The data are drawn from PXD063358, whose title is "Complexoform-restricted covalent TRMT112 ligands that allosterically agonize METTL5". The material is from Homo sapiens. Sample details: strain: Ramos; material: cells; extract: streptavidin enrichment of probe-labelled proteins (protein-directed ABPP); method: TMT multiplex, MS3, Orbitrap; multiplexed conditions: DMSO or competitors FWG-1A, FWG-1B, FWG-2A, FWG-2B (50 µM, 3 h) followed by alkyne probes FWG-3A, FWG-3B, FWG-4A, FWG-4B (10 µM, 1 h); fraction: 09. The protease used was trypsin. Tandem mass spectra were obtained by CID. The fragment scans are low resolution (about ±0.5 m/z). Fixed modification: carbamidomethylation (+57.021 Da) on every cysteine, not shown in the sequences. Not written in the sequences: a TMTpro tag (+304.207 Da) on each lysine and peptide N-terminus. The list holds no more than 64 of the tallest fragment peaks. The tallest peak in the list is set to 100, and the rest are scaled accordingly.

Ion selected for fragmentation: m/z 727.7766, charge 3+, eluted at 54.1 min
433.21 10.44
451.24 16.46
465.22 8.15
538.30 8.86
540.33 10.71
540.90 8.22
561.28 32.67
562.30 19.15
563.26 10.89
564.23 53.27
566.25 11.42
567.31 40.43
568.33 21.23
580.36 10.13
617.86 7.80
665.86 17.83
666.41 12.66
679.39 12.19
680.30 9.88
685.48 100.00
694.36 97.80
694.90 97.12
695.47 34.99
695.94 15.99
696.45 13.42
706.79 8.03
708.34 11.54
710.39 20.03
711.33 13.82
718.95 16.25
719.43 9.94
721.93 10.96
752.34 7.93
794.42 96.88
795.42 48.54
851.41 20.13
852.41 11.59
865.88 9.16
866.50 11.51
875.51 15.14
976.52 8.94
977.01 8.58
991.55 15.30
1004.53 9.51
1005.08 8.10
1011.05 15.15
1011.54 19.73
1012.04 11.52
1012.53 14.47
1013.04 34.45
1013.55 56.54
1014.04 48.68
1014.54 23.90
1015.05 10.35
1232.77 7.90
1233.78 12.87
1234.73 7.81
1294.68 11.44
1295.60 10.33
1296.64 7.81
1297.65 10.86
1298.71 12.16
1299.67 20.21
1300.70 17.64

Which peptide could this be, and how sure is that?
QFVDGPPGPVKK (confident, 99%)

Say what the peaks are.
{"b1": 433.21, "y1": 451.24, "y4^2": 540.33, "b2": 580.36, "y6^2": 617.86, "y7^2": 665.86, "b3": 679.39, "y8^2": 694.36, "precursor-H2O^3": 721.93, "y9^2": 752.34, "b4": 794.42, "b4 M+1": 795.42, "b5": 851.41, "b5 M+1": 852.41, "y11^2": 875.51, "y6": 1233.78, "y6 M+1": 1234.73, "b10": 1298.71}

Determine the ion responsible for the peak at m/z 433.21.
Ion: b1. m/z: 433.21. Corresponds to the first residue (Q), charge 1+.